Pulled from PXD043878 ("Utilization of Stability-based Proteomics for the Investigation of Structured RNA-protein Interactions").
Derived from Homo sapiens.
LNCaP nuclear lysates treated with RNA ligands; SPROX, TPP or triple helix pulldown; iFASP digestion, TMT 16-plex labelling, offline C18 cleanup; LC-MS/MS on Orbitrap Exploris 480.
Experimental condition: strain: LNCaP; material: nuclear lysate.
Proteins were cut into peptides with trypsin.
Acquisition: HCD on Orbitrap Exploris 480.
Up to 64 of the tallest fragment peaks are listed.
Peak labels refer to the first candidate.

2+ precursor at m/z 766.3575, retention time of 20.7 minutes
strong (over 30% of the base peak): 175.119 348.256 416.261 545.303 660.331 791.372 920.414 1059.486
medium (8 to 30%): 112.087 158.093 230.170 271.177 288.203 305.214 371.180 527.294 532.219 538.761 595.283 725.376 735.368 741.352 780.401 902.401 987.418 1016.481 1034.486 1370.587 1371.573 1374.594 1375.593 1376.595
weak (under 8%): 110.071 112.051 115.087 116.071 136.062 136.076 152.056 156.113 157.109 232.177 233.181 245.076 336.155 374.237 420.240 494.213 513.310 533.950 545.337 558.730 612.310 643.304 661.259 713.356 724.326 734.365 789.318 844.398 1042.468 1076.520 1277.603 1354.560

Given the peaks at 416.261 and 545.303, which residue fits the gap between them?
A residue mass of 129.043, that of glutamate (E), matches the observed gap of 129.042.

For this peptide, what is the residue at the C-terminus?
Arginine, written R.

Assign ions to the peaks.
ion	m/z
y_1	175.12
y_2	288.20
y_3	416.26
y_4	545.30
y_5	660.33
y_6	791.37
y_7	920.41
y_8	1076.52
y_8²⁺	538.76
b_2	612.31
b_3	741.35
b_5	987.42
b_5²⁺	494.21
b_6²⁺	558.73
y_1-H2O	157.11
y_1-NH3	158.09
y_2-NH3	271.18
y_4-H2O	527.29
y_5-NH3	643.30
y_7-H2O	902.40
y_8-NH3	1059.49
b_2-NH3	595.28
b_3-NH3	724.33
a_3	713.36
int. DE	245.08
int. REMD	532.22
R-NH3 immonium	112.09
cleaved tag	305.21

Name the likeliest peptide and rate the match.
(+304.21)-C(+47.98)REMDEQIR (prob. 90%)

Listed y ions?
y1, y2, y3, y4, y5, y6, y7 and y8.

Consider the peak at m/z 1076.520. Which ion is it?
The signal at m/z 1076.520 is annotated y_8: the last 8 residues (REMDEQIR), charge 1+.